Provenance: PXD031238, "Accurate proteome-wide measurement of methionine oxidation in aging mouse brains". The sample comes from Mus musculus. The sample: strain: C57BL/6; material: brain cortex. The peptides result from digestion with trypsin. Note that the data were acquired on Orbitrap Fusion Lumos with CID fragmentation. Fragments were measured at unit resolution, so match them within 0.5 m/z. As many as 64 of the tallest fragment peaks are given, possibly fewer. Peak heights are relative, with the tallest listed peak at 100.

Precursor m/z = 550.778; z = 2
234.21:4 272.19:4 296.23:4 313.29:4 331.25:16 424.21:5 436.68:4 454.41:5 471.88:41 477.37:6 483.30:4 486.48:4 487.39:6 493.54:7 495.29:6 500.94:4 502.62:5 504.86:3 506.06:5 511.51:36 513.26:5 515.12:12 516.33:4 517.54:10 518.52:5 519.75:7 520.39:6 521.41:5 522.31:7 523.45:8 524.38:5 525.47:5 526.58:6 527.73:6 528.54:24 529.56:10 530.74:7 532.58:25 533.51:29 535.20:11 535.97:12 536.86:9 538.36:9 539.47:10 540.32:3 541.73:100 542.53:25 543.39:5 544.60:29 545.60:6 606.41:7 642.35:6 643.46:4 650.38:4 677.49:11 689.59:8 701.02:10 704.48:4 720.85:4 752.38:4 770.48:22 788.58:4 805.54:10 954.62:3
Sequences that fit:
#1 GTHQAFQPSK, probability 99%
Chemical formula: C48H73N15O15
Theoretical neutral mass: 1099.5411 Da
Matched intensity: 37%
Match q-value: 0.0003
From protein: Ubiquitin carboxyl-terminal hydrolase 19 (Usp19, Q3UJD6)
Measured neutral mass: 1099.541 Da
Order not fixed by the main ion series: G1-T2
Annotation: {"y2": 234.21, "y3": 331.25, "y5": 606.41, "y6": 677.49, "y7": 805.54, "y8^2+": 471.88, "b3": 296.23, "b4": 424.21, "b5": 495.29, "b6": 642.35, "b7": 770.48, "b9": 954.62, "y3-18": 313.29, "y7-17": 788.58, "b5-18": 477.37, "b7-18": 752.38, "precursor-18^2+": 541.73}